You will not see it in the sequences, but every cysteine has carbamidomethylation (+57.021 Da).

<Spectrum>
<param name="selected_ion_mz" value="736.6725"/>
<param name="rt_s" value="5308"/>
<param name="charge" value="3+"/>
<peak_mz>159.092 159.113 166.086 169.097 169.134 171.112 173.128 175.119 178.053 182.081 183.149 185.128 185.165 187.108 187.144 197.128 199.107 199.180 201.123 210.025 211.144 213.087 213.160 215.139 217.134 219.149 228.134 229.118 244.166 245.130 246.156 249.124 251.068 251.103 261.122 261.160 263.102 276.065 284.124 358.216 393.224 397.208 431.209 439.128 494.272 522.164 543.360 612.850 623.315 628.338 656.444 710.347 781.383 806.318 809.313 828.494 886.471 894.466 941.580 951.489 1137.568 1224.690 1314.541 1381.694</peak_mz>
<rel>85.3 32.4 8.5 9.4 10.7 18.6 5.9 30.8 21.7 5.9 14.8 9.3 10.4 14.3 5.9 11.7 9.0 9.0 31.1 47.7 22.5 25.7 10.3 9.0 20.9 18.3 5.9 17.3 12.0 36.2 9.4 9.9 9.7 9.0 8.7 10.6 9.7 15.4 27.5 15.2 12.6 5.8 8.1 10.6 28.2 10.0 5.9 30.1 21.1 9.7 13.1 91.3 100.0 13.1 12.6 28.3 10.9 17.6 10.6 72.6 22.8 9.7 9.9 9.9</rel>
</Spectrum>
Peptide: SVCDYTTPFWGLASETFAR
Confidence: very high, 99%
Modifications: only the fixed ones
Chemical formula: C100H142N24O31S
Share of listed intensity explained: 57%
Cleavages seen: 12 of 18
From protein: ADP-ribosyl cyclase/cyclic ADP-ribose hydrolase (PLOB_00013952, A0ABN8NEE6)
Location: 153-171
Observed mass: 2206.996 Da
Residues whose order the peaks leave open: S1-V2, C3-T7, P8-F9
Identified fragments: W immonium = 159.092, a2 = 159.113, b2-18 = 169.097, internal-GL = 171.112, y1 = 175.119, internal-LA = 185.128, b2 = 187.108, internal-TP = 199.107, internal-PF-28 = 217.134, internal-PF = 245.130, y2 = 246.156, internal-TF = 249.124, internal-CD = 276.065, y3 = 393.224, internal-PFW = 431.209, internal-CDY = 439.128, y4 = 494.272, y5 = 623.315, y6 = 710.347, y7 = 781.383, b7-18 = 809.313, y8 = 894.466, y9 = 951.489, y10 = 1137.568, b11 = 1314.541, y12 = 1381.694

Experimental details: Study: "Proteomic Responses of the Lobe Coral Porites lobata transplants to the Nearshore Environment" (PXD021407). The sample under study is from Porites lobata. Coral host S9 fraction in 6 M urea, centrifuged to remove zooxanthellae; reduced, alkylated, trypsin-digested; nanoLC C18 (5-35% acetonitrile, 90 min) on Q Exactive, top-20 DDA, triplicate injections, QC every 5th injection. The sample: material: coral fragment; extract: host S9 post-mitochondrial protein fraction, tryptic digest. The peptides come from proteins digested with trypsin. Fragmentation by HCD; spectra measured on Q Exactive.